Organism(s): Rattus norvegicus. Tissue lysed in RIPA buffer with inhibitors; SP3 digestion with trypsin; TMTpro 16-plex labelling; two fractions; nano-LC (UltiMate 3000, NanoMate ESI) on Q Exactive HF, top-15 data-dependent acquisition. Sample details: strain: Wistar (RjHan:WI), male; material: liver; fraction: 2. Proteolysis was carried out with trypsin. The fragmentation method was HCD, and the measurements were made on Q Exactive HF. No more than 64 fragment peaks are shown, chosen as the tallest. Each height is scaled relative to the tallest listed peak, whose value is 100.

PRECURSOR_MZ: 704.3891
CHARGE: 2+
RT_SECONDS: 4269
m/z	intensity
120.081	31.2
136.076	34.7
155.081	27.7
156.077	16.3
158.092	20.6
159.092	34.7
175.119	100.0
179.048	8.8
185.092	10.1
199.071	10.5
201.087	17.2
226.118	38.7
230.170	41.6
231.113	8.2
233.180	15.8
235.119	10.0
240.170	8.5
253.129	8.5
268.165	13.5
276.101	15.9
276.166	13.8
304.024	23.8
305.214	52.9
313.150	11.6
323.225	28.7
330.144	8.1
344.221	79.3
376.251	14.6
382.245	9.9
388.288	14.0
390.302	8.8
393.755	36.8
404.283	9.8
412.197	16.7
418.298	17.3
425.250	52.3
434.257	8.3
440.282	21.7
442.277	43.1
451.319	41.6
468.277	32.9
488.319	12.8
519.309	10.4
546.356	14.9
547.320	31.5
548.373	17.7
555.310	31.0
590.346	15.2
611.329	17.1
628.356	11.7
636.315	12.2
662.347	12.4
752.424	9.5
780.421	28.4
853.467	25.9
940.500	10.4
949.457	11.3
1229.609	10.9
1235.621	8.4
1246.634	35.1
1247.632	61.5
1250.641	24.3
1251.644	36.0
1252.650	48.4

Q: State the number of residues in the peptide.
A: The peptide has 9 residues.

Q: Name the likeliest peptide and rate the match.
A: [TMTpro]-YSPQWPGIR
Certainty: 99%

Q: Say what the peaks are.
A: 175.119 is y1 +R | 442.277 is y4 +PGI | 628.356 is y5 +W | 853.467 is y7 +PQ | 940.500 is y8 +S | 468.277 is b1 +[TMTpro]-Y | 555.310 is b2 +S | 780.421 is b4 +PQ | 158.092 is y1-NH3 | 425.250 is y4-NH3 | 611.329 is y5-NH3 | 440.282 is a1 | 752.424 is a4 | 268.165 is int PGI | 313.150 is int SPQ | 412.197 is int PQW | 136.076 is Imm-Y | 159.092 is Imm-W | 305.214 is intact tag

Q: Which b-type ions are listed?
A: b1, b2 and b4.